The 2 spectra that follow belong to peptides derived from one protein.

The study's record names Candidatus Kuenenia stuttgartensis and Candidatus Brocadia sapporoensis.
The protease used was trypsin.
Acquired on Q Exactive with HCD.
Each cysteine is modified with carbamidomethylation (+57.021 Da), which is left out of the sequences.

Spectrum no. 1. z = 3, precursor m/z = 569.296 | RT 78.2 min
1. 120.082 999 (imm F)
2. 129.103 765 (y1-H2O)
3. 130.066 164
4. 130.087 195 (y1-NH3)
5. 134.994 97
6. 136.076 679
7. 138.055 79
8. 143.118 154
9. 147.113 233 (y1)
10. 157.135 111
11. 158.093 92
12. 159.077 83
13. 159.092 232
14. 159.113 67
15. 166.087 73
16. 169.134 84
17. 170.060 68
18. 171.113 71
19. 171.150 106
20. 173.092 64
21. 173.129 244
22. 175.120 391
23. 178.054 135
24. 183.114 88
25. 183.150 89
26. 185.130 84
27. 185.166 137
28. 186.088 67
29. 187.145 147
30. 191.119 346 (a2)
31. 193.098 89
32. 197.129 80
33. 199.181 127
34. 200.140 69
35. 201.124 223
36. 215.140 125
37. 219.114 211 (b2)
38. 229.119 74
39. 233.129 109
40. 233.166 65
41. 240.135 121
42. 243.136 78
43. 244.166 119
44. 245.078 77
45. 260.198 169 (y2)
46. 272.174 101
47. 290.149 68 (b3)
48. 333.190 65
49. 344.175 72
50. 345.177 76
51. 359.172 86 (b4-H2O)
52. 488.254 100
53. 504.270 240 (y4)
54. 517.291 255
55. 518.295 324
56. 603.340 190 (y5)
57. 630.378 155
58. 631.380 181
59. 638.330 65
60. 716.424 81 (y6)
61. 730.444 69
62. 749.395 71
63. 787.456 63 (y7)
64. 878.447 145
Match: AFASVEEANALVN[Deamidated]EIK, 95%

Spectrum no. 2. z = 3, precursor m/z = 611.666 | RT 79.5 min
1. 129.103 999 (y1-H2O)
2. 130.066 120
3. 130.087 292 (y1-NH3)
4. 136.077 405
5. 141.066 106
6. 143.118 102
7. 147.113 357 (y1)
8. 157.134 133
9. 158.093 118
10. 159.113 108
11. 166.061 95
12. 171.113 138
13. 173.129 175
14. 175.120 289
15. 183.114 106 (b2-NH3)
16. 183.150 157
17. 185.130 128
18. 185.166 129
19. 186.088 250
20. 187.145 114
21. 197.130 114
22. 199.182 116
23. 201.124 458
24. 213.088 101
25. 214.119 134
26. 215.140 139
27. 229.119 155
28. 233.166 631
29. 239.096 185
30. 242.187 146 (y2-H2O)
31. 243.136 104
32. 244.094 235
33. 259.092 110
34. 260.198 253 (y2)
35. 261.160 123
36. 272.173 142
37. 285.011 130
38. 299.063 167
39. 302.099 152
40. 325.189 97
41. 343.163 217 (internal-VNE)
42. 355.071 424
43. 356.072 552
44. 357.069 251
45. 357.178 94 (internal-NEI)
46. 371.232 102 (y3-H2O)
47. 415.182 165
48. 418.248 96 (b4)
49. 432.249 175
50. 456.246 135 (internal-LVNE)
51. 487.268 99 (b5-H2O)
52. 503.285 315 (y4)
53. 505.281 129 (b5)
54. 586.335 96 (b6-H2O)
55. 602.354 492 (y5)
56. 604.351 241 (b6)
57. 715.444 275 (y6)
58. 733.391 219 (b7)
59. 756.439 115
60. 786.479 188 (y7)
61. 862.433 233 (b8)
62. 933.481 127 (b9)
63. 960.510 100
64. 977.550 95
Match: KAFASVEEANALVNEIK, 99%

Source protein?
Uncharacterized protein (KsCSTR_14590, Q1Q1C8, Kuenenia stuttgartiensis).

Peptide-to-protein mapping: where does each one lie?
KAFASVEEANALVNEIK (61-77), AFASVEEANALVNEIK (62-77).

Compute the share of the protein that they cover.
Together they cover 17 out of 143 residues (12%).